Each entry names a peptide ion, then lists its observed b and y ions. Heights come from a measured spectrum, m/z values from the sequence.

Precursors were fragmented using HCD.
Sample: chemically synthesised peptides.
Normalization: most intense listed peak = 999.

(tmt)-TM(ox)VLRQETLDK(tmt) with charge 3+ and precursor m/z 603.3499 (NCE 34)
331.22;114 b1
353.22;25 y4 2+
376.28;999 y1
423.76;177 b5 2+
478.25;89 b2
487.79;25 b6 2+
491.30;531 y2
552.31;164 b7 2+
559.82;51 y7 2+
577.32;228 b3
602.83;291 b8 2+
604.39;379 y3
616.36;63 y8 2+
665.90;139 y9 2+
690.41;101 b4
705.43;417 y4
716.89;253 b10 2+
739.42;38 y10 2+
834.48;114 y5
962.54;89 y6
1432.77;25 b10

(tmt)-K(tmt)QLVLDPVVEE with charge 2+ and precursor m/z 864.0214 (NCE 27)
277.10;20 y2
376.17;40 y3
520.87;70 b5 2+
572.29;140 y5
578.38;999 b6 2+
587.43;10 b1
626.91;110 b7 2+
676.44;470 b8 2+
687.32;10 y6
725.97;380 b9 2+
790.49;240 b10 2+
828.57;10 b3
927.64;40 b4
1040.72;40 b5
1155.75;130 b6
1351.87;20 b8

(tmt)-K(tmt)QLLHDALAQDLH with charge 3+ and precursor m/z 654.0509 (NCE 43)
156.08;999 y1
269.16;100 y2
294.22;60 b1 2+
358.25;120 b2 2+
384.19;20 y3
414.79;200 b3 2+
471.33;250 b4 2+
539.86;100 b5 2+
587.43;100 b1
597.37;699 b6 2+
632.89;200 b7 2+
689.43;40 b8 2+
715.49;80 b2
724.95;10 b9 2+
828.57;60 b3
941.65;50 b4
1193.74;10 b6

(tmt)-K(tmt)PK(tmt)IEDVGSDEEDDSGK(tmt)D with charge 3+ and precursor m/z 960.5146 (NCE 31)
294.22;30 b1 2+
491.30;40 y2
521.37;50 b3 2+
548.32;30 y3
577.92;60 b4 2+
587.43;310 b1
635.36;330 y4
642.44;110 b5 2+
699.95;999 b6 2+
749.48;120 b7 2+
750.38;190 y5
777.99;80 b8 2+
821.51;40 b9 2+
865.41;100 y6
879.02;350 b10 2+
943.55;80 b11 2+
994.45;50 y7
1008.07;80 b12 2+
1065.58;150 b13 2+
1123.09;200 b14 2+
1147.06;190 y17 2+
1166.61;30 b15 2+
1238.52;20 y9
1382.58;80 y11
1398.89;30 b6
1481.64;140 y12